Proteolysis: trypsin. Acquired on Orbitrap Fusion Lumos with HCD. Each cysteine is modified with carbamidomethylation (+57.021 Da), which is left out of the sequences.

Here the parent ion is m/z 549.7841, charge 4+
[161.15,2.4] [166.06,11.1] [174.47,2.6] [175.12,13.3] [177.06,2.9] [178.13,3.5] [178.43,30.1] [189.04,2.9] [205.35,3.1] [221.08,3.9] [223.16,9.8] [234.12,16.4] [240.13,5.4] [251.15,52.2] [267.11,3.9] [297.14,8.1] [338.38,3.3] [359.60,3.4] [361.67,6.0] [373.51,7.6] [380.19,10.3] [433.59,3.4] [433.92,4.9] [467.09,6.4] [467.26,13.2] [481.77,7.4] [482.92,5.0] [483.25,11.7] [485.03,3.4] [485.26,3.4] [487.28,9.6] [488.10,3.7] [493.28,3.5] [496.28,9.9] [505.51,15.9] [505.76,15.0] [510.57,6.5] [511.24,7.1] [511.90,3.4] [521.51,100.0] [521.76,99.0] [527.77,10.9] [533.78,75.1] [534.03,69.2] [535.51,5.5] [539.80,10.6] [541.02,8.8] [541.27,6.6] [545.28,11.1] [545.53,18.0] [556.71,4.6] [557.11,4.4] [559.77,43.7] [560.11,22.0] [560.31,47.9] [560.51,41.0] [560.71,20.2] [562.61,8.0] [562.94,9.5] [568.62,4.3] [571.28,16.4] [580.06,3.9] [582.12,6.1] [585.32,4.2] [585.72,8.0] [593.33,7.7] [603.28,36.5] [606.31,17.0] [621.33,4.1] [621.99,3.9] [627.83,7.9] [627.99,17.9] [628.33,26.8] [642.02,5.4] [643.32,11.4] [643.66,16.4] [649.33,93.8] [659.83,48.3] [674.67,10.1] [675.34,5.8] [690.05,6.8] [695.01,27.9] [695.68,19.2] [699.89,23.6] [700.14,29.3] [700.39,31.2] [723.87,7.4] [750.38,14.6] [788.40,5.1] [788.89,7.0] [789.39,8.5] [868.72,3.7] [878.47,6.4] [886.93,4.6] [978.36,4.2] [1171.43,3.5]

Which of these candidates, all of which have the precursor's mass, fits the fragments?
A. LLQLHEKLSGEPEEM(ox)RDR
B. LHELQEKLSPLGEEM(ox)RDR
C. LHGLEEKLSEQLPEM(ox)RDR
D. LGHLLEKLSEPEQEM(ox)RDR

B, that is, LHELQEKLSPLGEEM(ox)RDR.

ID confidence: 99%
Assigned peaks: [(175.12, "y1"), (297.14, "y4^2+"), (361.67, "y5^2+"), (511.24, "y8^2+"), (559.77, "y9^2+"), (373.51, "y9^3+"), (603.28, "y10^2+"), (659.83, "y11^2+"), (723.87, "y12^2+"), (482.92, "y12^3+"), (788.40, "y13^2+"), (568.62, "y14^3+"), (606.31, "y15^3+"), (649.33, "y16^3+"), (695.01, "y17^3+"), (521.51, "y17^4+"), (251.15, "b2"), (380.19, "b3"), (493.28, "b4"), (621.33, "b5"), (750.38, "b6"), (878.47, "b7"), (496.28, "b8^2+"), (539.80, "b9^2+"), (674.67, "b17^3+"), (527.77, "y9-CH4SO^2+"), (571.28, "y10-CH4SO^2+"), (627.83, "y11-CH4SO^2+"), (487.28, "b8-H2O^2+"), (223.16, "a2"), (533.78, "p-CH4SO^4+"), (545.28, "p-H2O^4+"), (545.53, "p-NH3^4+"), (521.76, "y17^4+ iso1"), (534.03, "p-CH4SO^4+ iso1")]